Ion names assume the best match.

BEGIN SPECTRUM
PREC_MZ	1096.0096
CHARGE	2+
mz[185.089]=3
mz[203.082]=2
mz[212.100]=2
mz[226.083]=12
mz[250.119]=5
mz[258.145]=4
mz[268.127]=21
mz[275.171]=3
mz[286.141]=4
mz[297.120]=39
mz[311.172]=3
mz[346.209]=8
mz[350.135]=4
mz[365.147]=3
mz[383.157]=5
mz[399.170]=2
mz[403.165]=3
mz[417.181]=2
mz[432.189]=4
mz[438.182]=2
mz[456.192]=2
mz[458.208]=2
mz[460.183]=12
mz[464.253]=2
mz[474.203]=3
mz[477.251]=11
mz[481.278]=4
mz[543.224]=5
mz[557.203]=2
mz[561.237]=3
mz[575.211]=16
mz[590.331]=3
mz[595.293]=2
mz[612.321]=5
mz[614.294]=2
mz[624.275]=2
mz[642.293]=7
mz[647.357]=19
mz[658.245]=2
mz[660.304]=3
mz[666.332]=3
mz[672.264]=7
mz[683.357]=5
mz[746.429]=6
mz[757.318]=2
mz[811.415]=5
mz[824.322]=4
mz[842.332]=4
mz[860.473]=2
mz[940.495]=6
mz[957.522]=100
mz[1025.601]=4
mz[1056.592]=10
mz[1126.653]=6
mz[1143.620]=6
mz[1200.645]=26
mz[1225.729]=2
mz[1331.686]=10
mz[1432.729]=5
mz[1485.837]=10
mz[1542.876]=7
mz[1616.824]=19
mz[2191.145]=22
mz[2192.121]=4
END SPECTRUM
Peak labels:
b3	226.083
y2-NH3	258.145
y2	275.171
int. PST	286.141
b4	297.120
int. VPN	311.172
y3	346.209
int. AYD	350.135
int. PSTM	417.181
a5	432.189
b5	460.183
int. PSTMG	474.203
y4	477.251
int. PNVGL	481.278
b6-H2O	557.203
int. PSTMGS	561.237
b6	575.211
y5	590.331
int. PNVGLM	612.321
y6	647.357
b7	672.264
y7	746.429
b9-H2O	842.332
y8	860.473
y9-NH3	940.495
y9	957.522
y10	1056.592
y11	1143.620
y12	1200.645
y13	1331.686
y14	1432.729
y16	1616.824
Peptide call: AN[Ammonia-loss]GAYDPSTMGSVPNVGLMAQK
ID confidence: 70%
Observed mass: 2190.005 Da

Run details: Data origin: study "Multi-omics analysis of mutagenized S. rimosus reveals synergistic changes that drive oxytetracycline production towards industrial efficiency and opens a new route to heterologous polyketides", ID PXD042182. Material from Streptomyces rimosus subsp. rimosus was analysed. Conditions of this sample: material: cells. The digest was prepared with trypsin. Instrument: Q Exactive HF. Peaks come from MaxQuant's processed lists, in which most multiply charged fragments are given as 1+.